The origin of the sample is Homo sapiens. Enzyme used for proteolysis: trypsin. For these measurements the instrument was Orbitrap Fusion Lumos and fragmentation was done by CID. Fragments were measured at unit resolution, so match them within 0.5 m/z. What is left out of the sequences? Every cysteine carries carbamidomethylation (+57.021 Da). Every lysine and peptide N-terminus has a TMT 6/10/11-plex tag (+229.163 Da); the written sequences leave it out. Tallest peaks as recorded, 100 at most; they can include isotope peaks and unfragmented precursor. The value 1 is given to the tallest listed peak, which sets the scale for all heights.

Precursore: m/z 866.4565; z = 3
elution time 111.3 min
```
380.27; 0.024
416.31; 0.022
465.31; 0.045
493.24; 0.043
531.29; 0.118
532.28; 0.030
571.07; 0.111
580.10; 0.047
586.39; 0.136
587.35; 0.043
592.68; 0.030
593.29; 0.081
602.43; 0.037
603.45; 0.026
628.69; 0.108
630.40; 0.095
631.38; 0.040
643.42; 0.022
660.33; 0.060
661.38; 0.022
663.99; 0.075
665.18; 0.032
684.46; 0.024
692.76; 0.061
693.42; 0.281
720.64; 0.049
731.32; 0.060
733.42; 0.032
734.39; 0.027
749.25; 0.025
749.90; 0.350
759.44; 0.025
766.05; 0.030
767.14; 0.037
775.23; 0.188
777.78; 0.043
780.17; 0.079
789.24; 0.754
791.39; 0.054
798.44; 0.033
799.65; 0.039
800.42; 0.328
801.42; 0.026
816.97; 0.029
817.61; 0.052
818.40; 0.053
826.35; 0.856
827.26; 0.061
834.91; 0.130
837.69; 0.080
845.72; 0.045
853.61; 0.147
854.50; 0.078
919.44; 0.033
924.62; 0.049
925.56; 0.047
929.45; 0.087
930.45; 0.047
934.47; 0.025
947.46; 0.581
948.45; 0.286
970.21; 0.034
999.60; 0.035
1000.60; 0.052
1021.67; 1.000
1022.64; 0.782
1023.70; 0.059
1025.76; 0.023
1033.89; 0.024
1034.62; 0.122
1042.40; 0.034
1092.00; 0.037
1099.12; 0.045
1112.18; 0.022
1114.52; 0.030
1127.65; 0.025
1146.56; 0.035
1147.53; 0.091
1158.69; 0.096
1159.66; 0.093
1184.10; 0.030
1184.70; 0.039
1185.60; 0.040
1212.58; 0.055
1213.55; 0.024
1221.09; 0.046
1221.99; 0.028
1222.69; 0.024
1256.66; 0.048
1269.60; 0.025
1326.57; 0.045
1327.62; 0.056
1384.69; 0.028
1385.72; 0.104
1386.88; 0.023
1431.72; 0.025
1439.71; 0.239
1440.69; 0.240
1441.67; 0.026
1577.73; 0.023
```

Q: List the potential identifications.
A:
  GEDEASEPPAGGLHPAPLQLGLGR, very strong

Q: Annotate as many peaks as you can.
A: b(2) (416.31), b(3) (531.29), b(3) 13C (532.28), y(6) (643.42), b(4) (660.33), b(4) 13C (661.38), y(14)++ (693.42), b(5) (731.32), b(14)++ (789.24), b(6)-H2O (800.42), b(6)-H2O 13C (801.42), b(6) (818.40), y(17)++ (826.35), y(8) (853.61), y(8) 13C (854.50), y(9) (924.62), b(7)-H2O (929.45), b(7)-H2O 13C (930.45), b(7) (947.46), b(7) 13C (948.45), y(10) (1021.67), y(10) 13C (1022.64), y(23)-NH3++ or y(23)-H2O++ (1147.53), y(11) (1158.69), b(10) (1212.58), b(10) 13C (1213.55), b(11) (1269.60), b(12) (1326.57), y(14) (1385.72), y(14) 13C (1386.88), b(13) (1439.71), b(13) 13C (1440.69)

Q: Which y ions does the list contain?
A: y6, y8, y9, y10, y11, y14 and y17.

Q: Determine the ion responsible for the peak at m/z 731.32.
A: m/z 731.32 is identified as b(5), representing the first 5 residues (GEDEA), charge 1+.